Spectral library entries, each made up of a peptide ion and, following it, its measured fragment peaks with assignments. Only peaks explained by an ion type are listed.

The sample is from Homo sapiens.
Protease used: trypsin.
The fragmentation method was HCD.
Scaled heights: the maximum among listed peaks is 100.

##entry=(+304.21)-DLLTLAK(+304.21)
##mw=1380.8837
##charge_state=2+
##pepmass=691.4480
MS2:
[305.215,24.6%] = intact tag
[420.241,100.0%] = b1
[451.321,61.2%] = y1
[505.329,20.7%] = a2
[522.356,63.4%] = y2
[533.324,72.1%] = b2
[618.414,17.1%] = a3
[635.440,42.4%] = y3
[646.409,68.1%] = b3
[682.449,5.2%] = parent-H2O++
[719.465,10.9%] = y4-NH3
[729.445,33.2%] = b4-H2O
[736.487,60.8%] = y4
[747.456,78.7%] = b4
[832.546,9.1%] = y5-NH3
[842.530,27.1%] = b5-H2O
[849.574,22.5%] = y5
[860.539,48.2%] = b5
[931.577,41.8%] = b6
[962.658,26.0%] = y6
Match probability: 0.90
Close rivals: (+304.21)-DLITLAK(+304.21), 0.10

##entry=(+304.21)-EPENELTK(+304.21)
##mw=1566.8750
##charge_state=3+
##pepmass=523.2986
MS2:
[199.107,4.1%] = int(PE-CO)
[215.139,3.9%] = int(LT)
[216.098,4.5%] = int(EN-CO)
[226.082,10.1%] = int(EN-H2O)
[227.102,7.1%] = int(PE)
[244.093,11.6%] = int(EN)
[305.215,18.9%] = intact tag
[323.135,2.8%] = int(PEN-H2O)
[341.145,10.4%] = int(PEN)
[406.262,9.1%] = a1
[434.258,100.0%] = b1
[451.321,50.7%] = y1
[470.188,4.1%] = int(PENE)
[531.311,8.1%] = b2
[534.360,3.4%] = y2-H2O
[552.368,83.3%] = y2
[632.358,10.6%] = a3
[642.339,3.5%] = b3-H2O
[647.442,4.9%] = y3-H2O
[660.352,48.6%] = b3
[665.452,15.6%] = y3
[746.398,4.8%] = a4
[774.395,31.7%] = b4
[794.496,2.3%] = y4
[875.442,8.8%] = a5
[886.413,3.9%] = b5-NH3
[903.438,26.2%] = b5
Match probability: 0.99